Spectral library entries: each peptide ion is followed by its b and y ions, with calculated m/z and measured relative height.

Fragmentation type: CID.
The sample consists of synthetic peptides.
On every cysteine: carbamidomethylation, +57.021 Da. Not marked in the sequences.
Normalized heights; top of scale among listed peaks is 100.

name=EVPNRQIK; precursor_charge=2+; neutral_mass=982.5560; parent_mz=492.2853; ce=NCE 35
378.230/100 (y6^2)
427.764/37 (y7^2)
755.452/28 (y6)
837.458/14 (b7)
419.233/10 (b7^2)
147.113/3 (y1)
229.118/2 (b2)
440.214/2 (b4)
658.399/2 (y5)
724.374/2 (b6)
596.315/2 (b5)
544.357/1 (y4)
362.690/1 (b6^2)
260.197/1 (y2)
388.255/1 (y3)
854.521/1 (y7)
326.171/1 (b3)

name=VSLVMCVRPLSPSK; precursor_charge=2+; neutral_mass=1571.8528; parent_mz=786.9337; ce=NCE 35
1174.607/100 (y10)
1043.567/76 (y9)
1242.670/72 (b11)
945.501/72 (b8)
628.366/62 (y6)
693.883/53 (y12^2)
587.807/35 (y10^2)
883.536/31 (y8)
331.198/28 (y3)
1155.638/26 (b10)
1273.676/17 (y11)
418.230/16 (y4)
300.192/14 (b3)
1426.755/9 (b13)
399.260/8 (b4)
522.287/6 (y9^2)
690.331/5 (b6)
530.301/4 (b5)
713.881/3 (b13^2)
1386.760/3 (y12)
531.314/2 (y5)
234.145/2 (y2)
670.365/1 (b12^2)
1042.554/1 (b9)
1473.792/1 (y13)
442.272/1 (y8^2)
473.254/1 (b8^2)
789.400/1 (b7)
521.780/1 (b9^2)
1339.723/1 (b12)

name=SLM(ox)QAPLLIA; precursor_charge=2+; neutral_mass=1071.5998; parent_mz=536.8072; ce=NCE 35
526.360/100 (y5)
870.475/71 (b8)
547.254/71 (b5)
203.139/17 (y2)
757.391/15 (b7)
476.217/13 (b4)
316.223/12 (y3)
597.397/7 (y6)
348.159/3 (b3)
983.559/3 (b9)
725.456/2 (y7)
872.491/2 (y8)
644.307/2 (b6)
429.307/1 (y4)

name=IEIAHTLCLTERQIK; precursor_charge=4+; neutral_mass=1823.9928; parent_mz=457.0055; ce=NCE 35
528.296/100 (y13^3)
522.608/43 (b13^3)
243.134/13 (b2)
490.601/8 (y12^3)
466.922/7 (y11^3)
631.350/6 (y10^2)
699.880/3 (y11^2)
580.826/3 (y9^2)
524.284/3 (y8^2)
735.398/3 (y12^2)
421.236/1 (y10^3)
282.661/1 (b5^2)
272.682/1 (y4^2)
560.303/1 (b14^3)
564.314/1 (b5)
783.409/1 (b13^2)
356.218/1 (b3)
774.447/1 (y6)
444.269/1 (y7^2)
333.184/1 (b6^2)
427.255/1 (b4)
387.727/1 (y6^2)
388.255/1 (y3)
147.113/1 (y1)
526.284/1 (b9^2)
544.357/1 (y4)
665.362/1 (b6)
225.138/1 (y5^3)
349.859/1 (y8^3)
260.197/1 (y2)
296.515/1 (y7^3)
673.399/1 (y5)
337.203/1 (y5^2)
641.329/1 (b11^2)
469.742/1 (b8^2)
778.446/1 (b7)
182.124/1 (y4^3)
887.531/1 (y7)
1051.560/1 (b9)

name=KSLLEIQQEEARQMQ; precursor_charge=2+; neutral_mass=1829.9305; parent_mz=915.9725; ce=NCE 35
842.938/100 (b14^2)
851.925/17 (y14^2)
1147.516/13 (y9)
1019.457/13 (y8)
1260.600/12 (y10)
777.418/9 (b13^2)
891.399/9 (y7)
713.388/9 (b12^2)
633.314/8 (y5)
762.356/8 (y6)
684.429/7 (b6)
1069.589/7 (b9)
812.488/6 (b7)
1198.631/5 (b10)
1389.643/5 (y11)
571.345/5 (b5)
808.409/4 (y13^2)
562.277/4 (y4)
1502.727/3 (y12)
1425.770/3 (b12)
1269.668/3 (b11)
1684.869/3 (b14)
1553.828/2 (b13)
695.325/2 (y11^2)
599.819/2 (b10^2)
1702.843/2 (y14)
442.302/2 (b4)
635.338/2 (b11^2)
510.232/2 (y8^2)
535.298/2 (b9^2)
329.218/2 (b3)
940.546/2 (b8)
1615.811/1 (y13)
574.262/1 (y9^2)
406.175/1 (y3)
446.203/1 (y7^2)
278.117/1 (y2)

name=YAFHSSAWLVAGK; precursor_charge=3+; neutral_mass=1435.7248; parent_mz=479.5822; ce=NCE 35
374.240/100 (y4)
601.819/94 (y11^2)
532.253/63 (b9^2)
487.324/54 (y5)
337.205/39 (y6^2)
637.338/36 (y12^2)
764.336/35 (b7)
673.403/32 (y6)
275.171/32 (y3)
950.416/23 (b8)
235.108/16 (b2)
581.788/14 (b10^2)
382.672/12 (b7^2)
606.267/9 (b5)
204.134/9 (y2)
244.166/9 (y5^2)
1063.500/7 (b9)
617.306/7 (b11^2)
519.235/6 (b4)
693.299/6 (b6)
744.440/6 (y7)
372.724/5 (y7^2)
347.153/4 (b6^2)
918.504/3 (y9)
147.113/3 (y1)
528.285/3 (y10^2)
645.817/3 (b12^2)
303.637/2 (b5^2)
831.472/1 (y8)
260.121/1 (b4^2)
1162.568/1 (b10)

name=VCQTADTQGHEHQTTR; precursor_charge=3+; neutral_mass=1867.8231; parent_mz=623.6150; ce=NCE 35
797.339/100 (b14^2)
805.369/99 (y14^2)
741.340/52 (y13^2)
690.816/25 (y12^2)
655.298/19 (y11^2)
614.257/18 (b11^2)
260.106/16 (b2)
597.784/12 (y10^2)
560.250/4 (b5)
388.165/4 (b3)
547.260/3 (y9^2)
489.213/2 (b4)
746.815/2 (b13^2)
454.720/2 (y7^2)
377.214/2 (y3)
505.273/1 (y4)
1093.513/1 (y9)
276.167/1 (y2)
253.140/1 (y4^2)
1194.561/1 (y10)
321.670/1 (y5^2)
776.324/1 (b7)
961.404/1 (b9)
642.332/1 (y5)
771.374/1 (y6)

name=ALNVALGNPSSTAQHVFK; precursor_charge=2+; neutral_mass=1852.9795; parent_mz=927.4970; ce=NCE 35
1101.569/100 (y10)
1272.633/60 (y12)
1385.717/29 (y13)
1215.612/27 (y11)
753.425/19 (b8)
1560.813/15 (b16)
1456.754/15 (y14)
780.910/13 (b16^2)
854.444/12 (b17^2)
582.361/9 (b6)
469.277/8 (b5)
835.436/8 (y16^2)
778.415/7 (y15^2)
1461.745/7 (b15)
530.309/6 (y4)
294.181/6 (y2)
729.404/6 (y6)
1004.516/6 (y9)
639.382/5 (b7)
830.452/5 (y7)
1324.686/5 (b14)
658.367/4 (y5)
850.478/4 (b9)
398.240/3 (b4)
299.171/3 (b3)
1125.590/3 (b12)
728.881/2 (y14^2)
1707.881/2 (b17)
1024.542/2 (b11)
393.250/2 (y3)
731.376/2 (b15^2)
937.510/1 (b10)
551.288/1 (y10^2)
693.362/1 (y13^2)
608.309/1 (y11^2)
1196.627/1 (b13)
502.762/1 (y9^2)
636.820/1 (y12^2)